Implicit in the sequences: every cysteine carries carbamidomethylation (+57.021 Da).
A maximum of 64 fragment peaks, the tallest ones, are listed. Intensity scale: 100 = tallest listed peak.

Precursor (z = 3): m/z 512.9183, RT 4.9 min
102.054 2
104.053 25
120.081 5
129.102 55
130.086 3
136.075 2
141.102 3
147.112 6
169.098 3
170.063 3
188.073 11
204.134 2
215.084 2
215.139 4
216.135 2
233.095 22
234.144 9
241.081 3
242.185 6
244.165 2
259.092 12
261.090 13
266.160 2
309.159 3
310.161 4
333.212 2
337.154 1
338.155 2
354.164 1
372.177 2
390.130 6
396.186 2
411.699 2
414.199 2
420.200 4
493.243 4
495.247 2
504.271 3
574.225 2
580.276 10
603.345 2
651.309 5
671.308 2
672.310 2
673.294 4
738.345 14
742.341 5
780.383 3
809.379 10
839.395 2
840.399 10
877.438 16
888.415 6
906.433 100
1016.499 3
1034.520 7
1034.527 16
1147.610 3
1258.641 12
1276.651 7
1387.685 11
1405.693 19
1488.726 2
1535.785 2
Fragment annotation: [(102.054, "Imm-E"), (104.053, "Imm-M"), (129.102, "y1-18"), (130.086, "y1-17"), (141.102, "int PA-28"), (147.112, "y1"), (169.098, "int PA"), (216.135, "y2-18"), (233.095, "a2"), (234.144, "y2"), (241.081, "int EE-18"), (242.185, "int IK"), (259.092, "int EE"), (261.090, "b2"), (333.212, "y3"), (354.164, "int EEI-18"), (372.177, "int EEI"), (390.130, "b3"), (396.186, "y8-18^2"), (414.199, "int PASAS"), (493.243, "y4"), (574.225, "int PASASC"), (580.276, "y5"), (651.309, "y6"), (738.345, "y7"), (809.379, "y8"), (888.415, "y9-18"), (906.433, "y9"), (1034.527, "y10"), (1147.610, "y11"), (1258.641, "y12-18"), (1276.651, "y12"), (1387.685, "y13-18"), (1405.693, "y13")]
Call: MEEIKPASASCVSK, probability 0.99
Modified residues: only the fixed ones
Molecular formula: C63H109N17O23S2
Monoisotopic mass: 1535.7324 Da
Bonds covered: 13 of 13
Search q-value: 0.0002
Measured neutral mass: 1535.733 Da

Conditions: Sample details: material: cells. Proteolysis was carried out with trypsin. The data come from Orbitrap Fusion Lumos.